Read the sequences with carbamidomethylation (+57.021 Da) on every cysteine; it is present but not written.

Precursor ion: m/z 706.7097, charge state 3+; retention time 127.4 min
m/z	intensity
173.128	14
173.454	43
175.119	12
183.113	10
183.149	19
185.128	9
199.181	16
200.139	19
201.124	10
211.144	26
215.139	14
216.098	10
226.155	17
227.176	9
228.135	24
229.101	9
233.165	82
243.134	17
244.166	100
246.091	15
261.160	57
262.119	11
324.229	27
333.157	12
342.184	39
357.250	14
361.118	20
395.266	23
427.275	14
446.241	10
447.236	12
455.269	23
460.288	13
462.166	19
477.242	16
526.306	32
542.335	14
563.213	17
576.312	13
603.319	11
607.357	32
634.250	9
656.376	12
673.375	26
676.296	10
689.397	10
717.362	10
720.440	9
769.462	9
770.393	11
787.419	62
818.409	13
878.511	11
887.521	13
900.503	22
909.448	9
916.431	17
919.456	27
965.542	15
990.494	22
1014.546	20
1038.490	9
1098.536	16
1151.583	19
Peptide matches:
1. MPLIAFNINLATTNMDIPK picked at isotope +1 | good
Modified residues: none; Elemental formula: C95H157N23O27S2; Calculated monoisotopic mass: 2116.1061 Da; Cleavages seen: 15 of 18; Neutral mass: 2117.107 Da (M+1 peak); Residues whose order the peaks leave open: M1-P2, M15-D16, P18-K19
Peak assignments: 244.17 -> y(2), 787.42 -> b(7), 342.18 -> b(3), 526.31 -> b(5), 919.46 -> y(8), 324.23 -> internal PLI, 673.38 -> b(6), 455.27 -> b(4), 395.27 -> internal PLIA, 990.49 -> y(9), 900.50 -> b(8), 1014.55 -> b(9), 361.12 -> internal NMD, 462.17 -> internal TNMD, 226.16 -> y(2)-H2O, 542.34 -> internal PLIAF, 357.25 -> y(3), 427.28 -> a(4), 818.41 -> y(7), 333.16 -> internal AFN, 656.38 -> internal PLIAFN, 603.32 -> y(5), 770.39 -> b(7)-NH3, 717.36 -> y(6), 446.24 -> internal IAFN, 229.10 -> b(2)

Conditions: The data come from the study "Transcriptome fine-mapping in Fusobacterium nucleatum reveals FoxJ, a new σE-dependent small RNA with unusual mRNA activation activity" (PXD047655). Organism: Fusobacterium nucleatum subsp. nucleatum ATCC 23726. Recorded for this sample: strain: ATCC 23726; material: cells; genome: NZ_CP028109.1. The protease used was trypsin. Instrument and fragmentation method: Orbitrap Fusion, HCD.